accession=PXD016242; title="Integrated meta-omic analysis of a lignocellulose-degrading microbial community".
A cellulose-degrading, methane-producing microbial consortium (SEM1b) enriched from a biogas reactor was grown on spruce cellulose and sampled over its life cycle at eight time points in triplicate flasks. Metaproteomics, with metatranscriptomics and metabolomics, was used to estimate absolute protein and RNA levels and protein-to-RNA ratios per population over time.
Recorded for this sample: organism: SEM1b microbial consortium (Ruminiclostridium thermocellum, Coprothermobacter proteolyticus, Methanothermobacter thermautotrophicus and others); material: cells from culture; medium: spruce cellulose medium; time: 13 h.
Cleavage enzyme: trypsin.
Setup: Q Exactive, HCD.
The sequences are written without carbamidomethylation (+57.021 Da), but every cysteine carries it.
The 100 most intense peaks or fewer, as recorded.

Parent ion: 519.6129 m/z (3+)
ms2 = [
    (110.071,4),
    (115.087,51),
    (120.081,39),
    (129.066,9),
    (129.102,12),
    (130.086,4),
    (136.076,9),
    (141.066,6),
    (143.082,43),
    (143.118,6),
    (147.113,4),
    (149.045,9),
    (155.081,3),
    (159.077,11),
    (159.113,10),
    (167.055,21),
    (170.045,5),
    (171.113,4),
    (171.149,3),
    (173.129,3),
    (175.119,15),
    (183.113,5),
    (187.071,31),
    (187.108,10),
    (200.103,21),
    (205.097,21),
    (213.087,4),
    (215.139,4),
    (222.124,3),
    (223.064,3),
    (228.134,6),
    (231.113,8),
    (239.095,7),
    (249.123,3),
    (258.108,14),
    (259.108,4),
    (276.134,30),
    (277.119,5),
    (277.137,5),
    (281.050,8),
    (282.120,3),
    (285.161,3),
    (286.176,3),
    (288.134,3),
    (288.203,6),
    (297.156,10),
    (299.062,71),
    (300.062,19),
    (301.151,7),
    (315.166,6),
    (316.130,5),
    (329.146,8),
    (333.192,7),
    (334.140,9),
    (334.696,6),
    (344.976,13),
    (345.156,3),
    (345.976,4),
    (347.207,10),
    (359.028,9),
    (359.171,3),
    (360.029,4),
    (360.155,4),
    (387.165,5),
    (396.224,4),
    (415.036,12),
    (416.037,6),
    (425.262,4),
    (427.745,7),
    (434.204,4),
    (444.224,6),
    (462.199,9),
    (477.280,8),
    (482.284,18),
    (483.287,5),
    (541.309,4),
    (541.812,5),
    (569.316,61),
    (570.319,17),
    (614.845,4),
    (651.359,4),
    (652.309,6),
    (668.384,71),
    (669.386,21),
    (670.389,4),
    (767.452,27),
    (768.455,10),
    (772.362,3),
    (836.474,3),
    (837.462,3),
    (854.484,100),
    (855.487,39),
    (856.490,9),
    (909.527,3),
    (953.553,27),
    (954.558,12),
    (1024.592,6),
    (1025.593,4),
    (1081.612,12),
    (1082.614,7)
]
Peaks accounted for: 175.119 (y1), 288.203 (y2), 425.262 (y3), 482.284 (y4), 569.316 (y5), 285.161 (y5^2), 668.384 (y6), 334.696 (y6^2), 767.452 (y7), 854.484 (y8), 427.745 (y8^2), 953.553 (y9), 477.280 (y9^2), 1024.592 (y10), 1081.612 (y11), 541.309 (y11^2), 614.845 (y12^2), 143.082 (b2), 200.103 (b3), 329.146 (b4), 651.359 (y6-NH3), 836.474 (y8-H2O), 837.462 (y8-NH3), 772.362 (b9-H2O), 115.087 (a2), 301.151 (a4), 129.066 (internal-AG), 143.118 (internal-AV-CO), 159.077 (internal-GE-CO), 159.113 (internal-VS-CO), 171.113 (internal-AV), 187.071 (internal-GE), 187.108 (internal-VS), 205.097 (internal-FG), 228.134 (internal-GAV), 249.123 (internal-EF-CO), 258.108 (internal-AGE), 259.108 (internal-EF-H2O), 276.134 (internal-FGA), 277.119 (internal-EF), 282.120 (internal-SGH), 286.176 (internal-VSV), 315.166 (internal-GAVS), 316.130 (internal-GEF-H2O), 334.140 (internal-GEF), 110.071 (immonium H), 120.081 (immonium F), 277.137 (internal-FGA M+1), 483.287 (y4 M+1), 541.812 (y11^2 M+1), 570.319 (y5 M+1), 669.386 (y6 M+1), 670.389 (y6 M+2), 768.455 (y7 M+1), 855.487 (y8 M+1), 856.490 (y8 M+2), 954.558 (y9 M+1), 1025.593 (y10 M+1), 1082.614 (y11 M+1)
Likeliest peptide: AAGEFGAVSVVSGHIR
Assignment confidence: 99%
Molecular formula: C68H109N21O21; Calculated mass: 1555.8107 Da; Precursor error: +4.0 ppm; Share of listed intensity explained: 72%; Source protein: Sulfate ABC transporter, inner membrane subunit CysW (Cthe_2533, A3DIF6); Protein positions: 226-241; Taxon: Acetivibrio thermocellus; Observed mass: 1555.817 Da